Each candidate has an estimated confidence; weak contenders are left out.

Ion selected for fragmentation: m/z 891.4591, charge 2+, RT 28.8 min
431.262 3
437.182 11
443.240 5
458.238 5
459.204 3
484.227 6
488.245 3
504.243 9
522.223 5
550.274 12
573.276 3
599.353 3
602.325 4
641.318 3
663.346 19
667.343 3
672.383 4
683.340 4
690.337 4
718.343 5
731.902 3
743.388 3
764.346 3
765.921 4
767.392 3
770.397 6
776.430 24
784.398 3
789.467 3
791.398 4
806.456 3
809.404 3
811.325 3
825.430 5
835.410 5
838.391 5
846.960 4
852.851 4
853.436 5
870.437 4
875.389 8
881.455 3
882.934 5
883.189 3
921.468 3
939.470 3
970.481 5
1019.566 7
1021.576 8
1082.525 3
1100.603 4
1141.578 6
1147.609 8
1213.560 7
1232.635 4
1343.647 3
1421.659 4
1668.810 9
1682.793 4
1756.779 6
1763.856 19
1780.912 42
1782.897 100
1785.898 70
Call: ISSAEFEELLLLM[Oxidation]DR - 99%
Modified residues: oxidation on M13
Molecular formula: C78H128N18O27S
Calculated monoisotopic mass: 1780.8917 Da
Cleavages seen: 8 of 14
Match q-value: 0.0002
Organism: Mus musculus
Peak annotations: 437.182 -> y3, 550.274 -> y4, 599.353 -> y5-CH4SO, 663.346 -> y5, 764.346 -> b7, 776.430 -> y6, 791.398 -> y13 2+, 875.389 -> b8-H2O, 882.934 -> p-NH3 2+, 1147.609 -> y9, 1232.635 -> b11, 1668.810 -> y14

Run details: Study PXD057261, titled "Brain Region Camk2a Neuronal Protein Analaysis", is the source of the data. Organism of origin: Mus musculus. Experimental condition: extract: BONCAT-labelled protein enrichment (DBCO beads). The protein sample was treated with trypsin for digestion. The peptides were measured on timsTOF Pro.